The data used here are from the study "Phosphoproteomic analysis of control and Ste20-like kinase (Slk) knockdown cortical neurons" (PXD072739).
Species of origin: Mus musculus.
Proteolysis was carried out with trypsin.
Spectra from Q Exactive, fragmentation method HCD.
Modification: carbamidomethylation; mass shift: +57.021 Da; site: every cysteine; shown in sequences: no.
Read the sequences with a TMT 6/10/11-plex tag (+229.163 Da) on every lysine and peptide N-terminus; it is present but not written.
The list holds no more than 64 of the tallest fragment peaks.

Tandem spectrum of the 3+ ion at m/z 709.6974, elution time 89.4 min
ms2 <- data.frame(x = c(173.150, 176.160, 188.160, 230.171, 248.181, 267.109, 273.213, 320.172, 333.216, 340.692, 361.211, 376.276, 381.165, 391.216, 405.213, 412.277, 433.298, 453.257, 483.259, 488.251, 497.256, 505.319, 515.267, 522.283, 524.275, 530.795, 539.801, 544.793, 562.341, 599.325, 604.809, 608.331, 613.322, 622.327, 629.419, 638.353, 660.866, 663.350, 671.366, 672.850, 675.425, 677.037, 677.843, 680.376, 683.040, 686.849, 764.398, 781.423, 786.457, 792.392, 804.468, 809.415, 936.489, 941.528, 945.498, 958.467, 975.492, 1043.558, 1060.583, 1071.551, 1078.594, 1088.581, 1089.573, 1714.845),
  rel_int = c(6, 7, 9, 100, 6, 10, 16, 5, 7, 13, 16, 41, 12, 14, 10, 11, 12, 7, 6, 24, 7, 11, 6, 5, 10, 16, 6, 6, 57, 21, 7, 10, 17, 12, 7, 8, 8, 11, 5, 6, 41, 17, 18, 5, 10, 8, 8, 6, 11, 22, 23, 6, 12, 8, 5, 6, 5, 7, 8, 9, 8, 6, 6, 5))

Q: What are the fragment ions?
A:
230.17 → intact tag
267.11 → internal HE
320.17 → internal YR
333.22 → a(1)
340.69 → b(3)^2
361.21 → b(1)
376.28 → y(1)
405.21 → b(4)^2
488.25 → b(6)-98^2
505.32 → y(2)
524.28 → b(2)
544.79 → b(7)-98^2
562.34 → y(3)
613.32 → b(8)-98^2
663.35 → b(3)-17
675.43 → y(4)
677.04 → p-98^3
677.84 → b(9)-98^2
680.38 → b(3)
781.42 → a(4)
786.46 → y(5)-18
792.39 → b(4)-17
804.47 → y(5)
809.42 → b(4)
941.53 → y(6)
975.49 → b(6)-98
1088.58 → b(7)-98

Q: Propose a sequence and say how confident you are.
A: MYREPS[+79.9663]LHEIGEK (very high)

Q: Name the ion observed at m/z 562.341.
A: The peak at m/z 562.341 is the ion y(3), which here means the last 3 residues (GEK), charge 1+.